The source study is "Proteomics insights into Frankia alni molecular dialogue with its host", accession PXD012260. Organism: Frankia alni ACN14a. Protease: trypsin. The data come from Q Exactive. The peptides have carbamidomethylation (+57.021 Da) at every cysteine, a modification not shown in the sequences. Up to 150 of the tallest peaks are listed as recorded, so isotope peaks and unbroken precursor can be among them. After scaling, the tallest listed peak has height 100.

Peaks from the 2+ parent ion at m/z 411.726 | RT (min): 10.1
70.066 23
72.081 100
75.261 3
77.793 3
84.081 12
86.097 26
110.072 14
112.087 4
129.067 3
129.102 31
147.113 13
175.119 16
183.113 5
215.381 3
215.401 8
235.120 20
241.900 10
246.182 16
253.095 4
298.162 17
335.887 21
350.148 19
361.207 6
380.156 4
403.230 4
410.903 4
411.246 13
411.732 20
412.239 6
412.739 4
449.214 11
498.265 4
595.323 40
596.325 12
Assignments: 70.066 = imm. P, 72.081 = imm. V, 84.081 = imm. K-NH3, 110.072 = imm. H, 129.067 = b2, 129.102 = y1-H2O, 147.113 = y1, 235.120 = internal PH, 246.182 = y2, 253.095 = internal HD, 298.162 = y5 2+, 350.148 = internal PHD, 361.207 = y3, 449.214 = internal VPHD, 498.265 = y4, 595.323 = y5, 596.325 = y5 iso1
Likeliest peptide: AGVPHDVK (0.99)
Calculated mass: 821.4396 Da
Intensity explained: 69%
Backbone bonds with an ion: 6 of 7
Source protein: Carboxymethylenebutenolidase (Dienelactone hydrolase) (DLH) (FRAAL4887, Q0RG61)
Protein's organism: Frankia alni
Precursor neutral mass: 821.437 Da
Order taken from the database: A1-G2